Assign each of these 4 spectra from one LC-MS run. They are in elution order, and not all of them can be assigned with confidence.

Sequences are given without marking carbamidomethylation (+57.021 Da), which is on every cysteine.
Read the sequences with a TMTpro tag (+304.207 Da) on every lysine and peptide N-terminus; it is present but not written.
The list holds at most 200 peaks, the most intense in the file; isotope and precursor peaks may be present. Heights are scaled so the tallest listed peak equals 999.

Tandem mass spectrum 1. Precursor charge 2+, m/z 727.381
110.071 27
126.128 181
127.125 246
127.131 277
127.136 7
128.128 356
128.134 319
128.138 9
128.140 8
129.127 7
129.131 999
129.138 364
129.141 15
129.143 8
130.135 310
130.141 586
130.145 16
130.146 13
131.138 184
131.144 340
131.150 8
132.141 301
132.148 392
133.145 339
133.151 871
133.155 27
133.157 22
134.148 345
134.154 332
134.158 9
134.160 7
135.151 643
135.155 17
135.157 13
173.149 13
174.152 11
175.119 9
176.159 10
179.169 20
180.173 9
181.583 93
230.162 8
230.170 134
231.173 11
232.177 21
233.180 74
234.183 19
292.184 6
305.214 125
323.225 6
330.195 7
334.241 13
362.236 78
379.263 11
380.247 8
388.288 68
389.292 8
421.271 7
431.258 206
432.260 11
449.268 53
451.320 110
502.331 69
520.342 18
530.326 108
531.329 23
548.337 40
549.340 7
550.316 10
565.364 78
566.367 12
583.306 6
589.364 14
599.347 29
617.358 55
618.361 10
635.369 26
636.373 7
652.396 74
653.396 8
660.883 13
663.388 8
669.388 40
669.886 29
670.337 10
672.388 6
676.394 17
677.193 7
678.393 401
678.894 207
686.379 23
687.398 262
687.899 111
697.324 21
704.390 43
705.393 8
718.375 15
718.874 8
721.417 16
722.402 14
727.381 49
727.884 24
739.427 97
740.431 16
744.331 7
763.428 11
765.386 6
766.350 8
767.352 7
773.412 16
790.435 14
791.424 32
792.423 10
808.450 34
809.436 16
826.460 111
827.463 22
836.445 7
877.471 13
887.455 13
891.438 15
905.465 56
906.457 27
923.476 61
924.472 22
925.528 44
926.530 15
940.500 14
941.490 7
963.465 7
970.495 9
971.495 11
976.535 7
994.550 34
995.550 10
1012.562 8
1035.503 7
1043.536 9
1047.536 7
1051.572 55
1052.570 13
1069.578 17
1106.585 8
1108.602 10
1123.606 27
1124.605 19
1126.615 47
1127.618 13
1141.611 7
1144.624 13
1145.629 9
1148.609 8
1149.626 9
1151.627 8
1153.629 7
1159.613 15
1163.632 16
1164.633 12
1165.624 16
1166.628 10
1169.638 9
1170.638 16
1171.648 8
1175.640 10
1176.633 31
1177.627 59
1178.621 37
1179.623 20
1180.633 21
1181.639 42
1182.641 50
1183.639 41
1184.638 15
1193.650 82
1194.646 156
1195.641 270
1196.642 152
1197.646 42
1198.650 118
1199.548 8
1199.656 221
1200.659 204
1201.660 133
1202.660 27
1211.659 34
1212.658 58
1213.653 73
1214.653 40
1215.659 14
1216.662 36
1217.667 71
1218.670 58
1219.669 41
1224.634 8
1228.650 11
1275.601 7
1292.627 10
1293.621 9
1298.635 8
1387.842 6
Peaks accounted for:
451.320  y1 +K
565.364  y2 +N
652.396  y3 +S
739.427  y4 +S
826.460  y5 +S
925.528  y6 +V
362.236  b1 +G
548.337  y2-NH3
635.369  y3-NH3
721.417  y4-H2O
722.402  y4-NH3
808.450  y5-H2O
809.436  y5-NH3
994.550  y7-H3PO4
431.258  b2-H3PO4
530.326  b3-H3PO4
617.358  b4-H3PO4
697.324  b4-H2O
704.390  b5-H3PO4
791.424  b6-H3PO4
905.465  b7-H3PO4
334.241  a1
678.393  precursor-H3PO4++
718.375  precursor-H2O++
727.381  precursor++
305.214  cleaved tag
126.128  tag reporter
127.125  tag reporter
127.131  tag reporter
127.136  tag reporter
128.128  tag reporter
128.134  tag reporter
128.138  tag reporter
128.140  tag reporter
129.127  tag reporter
129.131  tag reporter
129.138  tag reporter
129.141  tag reporter
129.143  tag reporter
130.135  tag reporter
130.141  tag reporter
130.145  tag reporter
130.146  tag reporter
131.138  tag reporter
131.144  tag reporter
131.150  tag reporter
132.141  tag reporter
132.148  tag reporter
133.145  tag reporter
133.151  tag reporter
133.155  tag reporter
133.157  tag reporter
134.148  tag reporter
134.154  tag reporter
134.158  tag reporter
134.160  tag reporter
135.151  tag reporter
135.155  tag reporter
135.157  tag reporter
432.260  b2-H3PO4 M+1
531.329  b3-H3PO4 M+1
549.340  y2-NH3 M+1
566.367  y2 M+1
618.361  b4-H3PO4 M+1
636.373  y3-NH3 M+1
653.396  y3 M+1
678.894  precursor-H3PO4++ M+1
705.393  b5-H3PO4 M+1
718.874  precursor-H2O++ M+1
727.884  precursor++ M+1
740.431  y4 M+1
792.423  b6-H3PO4 M+1
827.463  y5 M+1
926.530  y6 M+1
995.550  y7-H3PO4 M+1
Peptide: GS[Phospho]VSSSNK
Estimated confidence: 99%
Next best: none close

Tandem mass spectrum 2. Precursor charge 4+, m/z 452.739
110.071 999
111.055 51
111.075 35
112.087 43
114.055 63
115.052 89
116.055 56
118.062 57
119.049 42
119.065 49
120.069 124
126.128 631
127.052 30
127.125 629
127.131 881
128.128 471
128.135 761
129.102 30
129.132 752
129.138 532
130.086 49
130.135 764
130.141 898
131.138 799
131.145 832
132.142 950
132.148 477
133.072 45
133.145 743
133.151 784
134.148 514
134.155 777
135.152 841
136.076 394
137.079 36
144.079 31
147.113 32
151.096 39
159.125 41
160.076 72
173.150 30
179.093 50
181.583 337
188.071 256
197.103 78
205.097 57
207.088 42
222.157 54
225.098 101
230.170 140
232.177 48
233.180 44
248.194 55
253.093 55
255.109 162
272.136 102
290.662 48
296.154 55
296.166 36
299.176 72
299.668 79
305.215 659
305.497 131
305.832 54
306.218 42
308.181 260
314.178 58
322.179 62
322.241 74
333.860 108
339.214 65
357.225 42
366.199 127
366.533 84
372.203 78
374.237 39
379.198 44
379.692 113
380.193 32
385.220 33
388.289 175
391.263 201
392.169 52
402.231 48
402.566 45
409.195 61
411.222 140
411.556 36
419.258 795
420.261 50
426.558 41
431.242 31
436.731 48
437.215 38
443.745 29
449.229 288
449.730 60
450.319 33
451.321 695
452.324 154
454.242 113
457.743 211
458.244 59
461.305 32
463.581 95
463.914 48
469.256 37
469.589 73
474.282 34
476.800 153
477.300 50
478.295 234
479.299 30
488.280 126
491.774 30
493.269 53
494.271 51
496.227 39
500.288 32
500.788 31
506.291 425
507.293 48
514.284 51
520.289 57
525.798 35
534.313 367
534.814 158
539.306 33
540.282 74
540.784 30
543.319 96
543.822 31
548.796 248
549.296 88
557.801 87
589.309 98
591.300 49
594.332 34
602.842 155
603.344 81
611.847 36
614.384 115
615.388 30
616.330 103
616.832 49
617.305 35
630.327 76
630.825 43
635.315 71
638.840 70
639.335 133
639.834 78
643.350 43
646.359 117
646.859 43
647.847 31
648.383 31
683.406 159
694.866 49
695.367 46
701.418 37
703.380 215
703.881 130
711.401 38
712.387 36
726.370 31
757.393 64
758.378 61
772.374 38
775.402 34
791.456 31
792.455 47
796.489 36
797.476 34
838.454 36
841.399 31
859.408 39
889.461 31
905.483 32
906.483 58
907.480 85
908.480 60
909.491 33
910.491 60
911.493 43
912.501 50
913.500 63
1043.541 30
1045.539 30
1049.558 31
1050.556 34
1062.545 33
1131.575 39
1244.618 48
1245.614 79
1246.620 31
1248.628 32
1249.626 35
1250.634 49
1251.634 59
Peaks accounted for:
614.384  y2 +YK
419.258  b1 +N
506.291  b2 +S
643.350  b3 +H
322.179  b3++
758.378  b4 +D
379.692  b4++
457.743  b5++ +R
305.497  b5+++
514.284  b6++ +L
683.406  y3-H3PO4
796.489  y4-H3PO4
476.800  y5-H3PO4++
534.313  y6-H3PO4++
602.842  y7-H3PO4++
646.359  y8-H3PO4++
488.280  b2-H2O
449.229  b5-NH3++
548.796  b7-H3PO4++
630.327  b8-H3PO4++
391.263  a1
478.295  a2
197.103  internal SH-CO
207.088  internal SH-H2O
225.098  internal SH
253.093  internal HD
272.136  internal DR
385.220  internal DRL
409.195  internal HDR
496.227  internal SHDR
110.071  H immonium
112.087  R-NH3 immonium
136.076  Y immonium
305.215  cleaved tag
126.128  tag reporter
127.125  tag reporter
127.131  tag reporter
128.128  tag reporter
128.135  tag reporter
129.132  tag reporter
129.138  tag reporter
130.135  tag reporter
130.141  tag reporter
131.138  tag reporter
131.145  tag reporter
132.142  tag reporter
132.148  tag reporter
133.145  tag reporter
133.151  tag reporter
134.148  tag reporter
134.155  tag reporter
135.152  tag reporter
111.075  H immonium M+1
137.079  Y immonium M+1
305.832  b5+++ M+1
306.218  cleaved tag M+1
380.193  b4++ M+1
420.261  b1 M+1
449.730  b5-NH3++ M+1
458.244  b5++ M+1
477.300  y5-H3PO4++ M+1
479.299  a2 M+1
507.293  b2 M+1
534.814  y6-H3PO4++ M+1
549.296  b7-H3PO4++ M+1
603.344  y7-H3PO4++ M+1
615.388  y2 M+1
630.825  b8-H3PO4++ M+1
646.859  y8-H3PO4++ M+1
Peptide: NSHDRLS[Phospho]YK
Estimated confidence: 98%
Next best: none close

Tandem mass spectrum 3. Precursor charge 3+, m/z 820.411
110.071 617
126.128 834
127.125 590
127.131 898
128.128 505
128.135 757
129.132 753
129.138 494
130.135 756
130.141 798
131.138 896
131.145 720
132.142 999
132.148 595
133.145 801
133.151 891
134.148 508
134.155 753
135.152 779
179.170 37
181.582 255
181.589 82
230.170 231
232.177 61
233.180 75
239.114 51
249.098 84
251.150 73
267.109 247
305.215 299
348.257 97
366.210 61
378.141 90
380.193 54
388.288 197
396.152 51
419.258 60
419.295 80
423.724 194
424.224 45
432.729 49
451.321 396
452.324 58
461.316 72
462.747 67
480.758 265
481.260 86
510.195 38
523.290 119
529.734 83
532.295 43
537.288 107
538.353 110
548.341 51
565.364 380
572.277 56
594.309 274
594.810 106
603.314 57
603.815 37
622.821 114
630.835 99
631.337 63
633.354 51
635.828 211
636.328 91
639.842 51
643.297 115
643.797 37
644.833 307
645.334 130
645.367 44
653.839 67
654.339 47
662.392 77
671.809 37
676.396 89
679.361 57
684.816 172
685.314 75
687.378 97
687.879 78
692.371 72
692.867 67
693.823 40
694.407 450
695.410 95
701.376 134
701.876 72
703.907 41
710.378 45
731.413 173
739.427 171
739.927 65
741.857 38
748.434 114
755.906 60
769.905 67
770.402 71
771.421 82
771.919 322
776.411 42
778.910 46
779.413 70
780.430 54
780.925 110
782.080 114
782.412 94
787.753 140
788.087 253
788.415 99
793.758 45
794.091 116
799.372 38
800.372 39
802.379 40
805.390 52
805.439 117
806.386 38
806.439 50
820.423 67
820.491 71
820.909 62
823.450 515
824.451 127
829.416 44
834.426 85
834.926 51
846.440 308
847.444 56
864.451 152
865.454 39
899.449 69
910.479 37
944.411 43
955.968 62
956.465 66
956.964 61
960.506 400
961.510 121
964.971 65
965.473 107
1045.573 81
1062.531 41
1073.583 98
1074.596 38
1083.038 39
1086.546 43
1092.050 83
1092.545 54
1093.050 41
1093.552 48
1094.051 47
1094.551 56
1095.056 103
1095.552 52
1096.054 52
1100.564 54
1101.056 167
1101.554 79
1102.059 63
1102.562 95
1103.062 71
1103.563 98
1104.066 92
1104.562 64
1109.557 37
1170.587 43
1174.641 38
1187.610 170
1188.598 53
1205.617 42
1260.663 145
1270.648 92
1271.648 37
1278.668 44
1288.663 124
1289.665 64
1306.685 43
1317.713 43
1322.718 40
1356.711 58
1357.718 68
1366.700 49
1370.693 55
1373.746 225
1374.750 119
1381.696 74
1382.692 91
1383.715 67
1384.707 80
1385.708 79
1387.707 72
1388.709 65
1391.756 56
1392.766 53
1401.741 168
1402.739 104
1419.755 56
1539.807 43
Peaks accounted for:
451.321  y1 +K
565.364  y2 +N
694.407  y3 +E
823.450  y4 +E
960.506  y5 +H
480.758  y5++
1073.583  y6 +L
1174.641  y7 +T
461.316  b1 +R
662.392  b3 +SN
944.411  b5 +S[Phospho]D
529.734  b6++ +N
643.297  b8++ +LN
693.823  b9++ +T
676.396  y3-H2O
805.439  y4-H2O
645.367  b3-NH3
731.413  b4-H3PO4
366.210  b4-H3PO4++
846.440  b5-H3PO4
423.724  b5-H3PO4++
537.288  b7-H3PO4++
1187.610  b8-H3PO4
594.309  b8-H3PO4++
684.816  b9-H2O++
741.857  b10-NH3++
769.905  b11-H3PO4++
834.426  b12-H3PO4++
955.968  b14-H3PO4++
787.753  precursor-H3PO4+++
239.114  internal HE-CO
249.098  internal HE-H2O
251.150  internal LH
267.109  internal HE
378.141  internal HEE-H2O
380.193  internal LHE
396.152  internal HEE
510.195  internal HEEN
110.071  H immonium
305.215  cleaved tag
126.128  tag reporter
127.125  tag reporter
127.131  tag reporter
128.128  tag reporter
128.135  tag reporter
129.132  tag reporter
129.138  tag reporter
130.135  tag reporter
130.141  tag reporter
131.138  tag reporter
131.145  tag reporter
132.142  tag reporter
132.148  tag reporter
133.145  tag reporter
133.151  tag reporter
134.148  tag reporter
134.155  tag reporter
135.152  tag reporter
424.224  b5-H3PO4++ M+1
452.324  y1 M+1
481.260  y5++ M+1
594.810  b8-H3PO4++ M+1
643.797  b8++ M+1
685.314  b9-H2O++ M+1
695.410  y3 M+1
770.402  b11-H3PO4++ M+1
788.087  precursor-H3PO4+++ M+1
788.415  precursor-H3PO4+++ M+2
806.439  y4-H2O M+1
824.451  y4 M+1
834.926  b12-H3PO4++ M+1
847.444  b5-H3PO4 M+1
956.465  b14-H3PO4++ M+1
956.964  b14-H3PO4++ M+2
961.510  y5 M+1
1074.596  y6 M+1
Peptide: RSNS[Phospho]DNLNTLHEENK
Estimated confidence: 85%
Next best: RS[Phospho]NSDNLNTLHEENK (15%)
The doubt is over which residue is modified.

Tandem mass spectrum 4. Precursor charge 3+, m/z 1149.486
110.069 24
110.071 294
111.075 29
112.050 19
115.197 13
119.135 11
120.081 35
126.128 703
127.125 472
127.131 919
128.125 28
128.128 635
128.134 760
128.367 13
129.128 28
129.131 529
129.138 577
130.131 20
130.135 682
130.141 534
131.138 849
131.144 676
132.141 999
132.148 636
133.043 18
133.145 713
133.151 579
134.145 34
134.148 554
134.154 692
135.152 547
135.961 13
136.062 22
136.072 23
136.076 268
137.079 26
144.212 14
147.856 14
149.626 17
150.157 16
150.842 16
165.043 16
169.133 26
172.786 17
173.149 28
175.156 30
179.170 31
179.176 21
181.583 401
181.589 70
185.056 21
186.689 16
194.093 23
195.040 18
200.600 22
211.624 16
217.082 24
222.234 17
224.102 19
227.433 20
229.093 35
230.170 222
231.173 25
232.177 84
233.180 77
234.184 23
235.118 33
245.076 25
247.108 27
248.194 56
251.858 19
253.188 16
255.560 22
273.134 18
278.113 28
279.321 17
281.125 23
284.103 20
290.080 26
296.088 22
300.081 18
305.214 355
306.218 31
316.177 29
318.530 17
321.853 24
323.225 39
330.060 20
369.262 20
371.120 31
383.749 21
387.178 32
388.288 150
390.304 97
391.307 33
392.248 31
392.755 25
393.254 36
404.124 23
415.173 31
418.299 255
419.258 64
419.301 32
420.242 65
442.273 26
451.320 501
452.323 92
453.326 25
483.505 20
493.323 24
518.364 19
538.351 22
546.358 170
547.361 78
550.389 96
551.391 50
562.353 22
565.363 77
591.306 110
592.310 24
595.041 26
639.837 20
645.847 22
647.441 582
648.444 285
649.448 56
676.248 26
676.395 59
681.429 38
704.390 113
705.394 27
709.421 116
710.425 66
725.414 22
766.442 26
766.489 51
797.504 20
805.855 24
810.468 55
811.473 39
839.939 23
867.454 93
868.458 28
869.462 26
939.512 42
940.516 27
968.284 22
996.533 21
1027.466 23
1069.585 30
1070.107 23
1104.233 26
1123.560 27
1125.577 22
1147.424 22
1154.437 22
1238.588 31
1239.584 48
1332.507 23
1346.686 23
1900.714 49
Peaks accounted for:
451.320  y1 +K
550.389  y2 +V
647.441  y3 +P
392.755  y4++ +H
418.299  b1 +L
546.358  b2 +Q
709.421  b3 +Y
810.468  b4 +T
939.512  b5 +E
766.489  y4-H2O
1123.560  b7-H3PO4
1238.588  b8-H3PO4
390.304  a1
518.364  a2
681.429  a3
217.082  internal DE-CO
235.118  internal HP
245.076  internal DE
278.113  internal GGY
290.080  internal CE
404.124  internal CEGG
415.173  internal GGYH
110.071  H immonium
133.043  C(cam) immonium
136.076  Y immonium
305.214  cleaved tag
126.128  tag reporter
127.125  tag reporter
127.131  tag reporter
128.125  tag reporter
128.128  tag reporter
128.134  tag reporter
129.128  tag reporter
129.131  tag reporter
129.138  tag reporter
130.131  tag reporter
130.135  tag reporter
130.141  tag reporter
131.138  tag reporter
131.144  tag reporter
132.141  tag reporter
132.148  tag reporter
133.145  tag reporter
133.151  tag reporter
134.145  tag reporter
134.148  tag reporter
134.154  tag reporter
135.152  tag reporter
111.075  H immonium M+1
137.079  Y immonium M+1
306.218  cleaved tag M+1
391.307  a1 M+1
419.301  b1 M+1
452.323  y1 M+1
453.326  y1 M+2
547.361  b2 M+1
551.391  y2 M+1
648.444  y3 M+1
649.448  y3 M+2
710.425  b3 M+1
811.473  b4 M+1
940.516  b5 M+1
1239.584  b8-H3PO4 M+1
Peptide: LQYTES[Phospho]DDEGSDEY[Phospho]CEGGYHPVK
Estimated confidence: 40%
Next best: LQYTES[Phospho]DDEGSDEYCEGGY[Phospho]HPVK (35%); LQYTES[Phospho]DDEGS[Phospho]DEYCEGGYHPVK (20%)
The doubt is over which residue is modified.

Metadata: Organism: Plasmodium falciparum 3D7. Conditions of this sample: strain: 3D7; material: schizonts; treatment: compound 2 for 2 h then washout for 15 min; extract: phosphopeptides (SMOAC TiO2 and Fe-NTA), high pH reversed-phase fraction; tmt mix: PKG-GFP control, pkg T695A and pkg T695E lines (rapamycin treated), 3 biological x 2 technical replicates; fraction: 4. Digestion enzyme: trypsin. The mass spectrometer used was Orbitrap Eclipse, with HCD as the fragmentation method.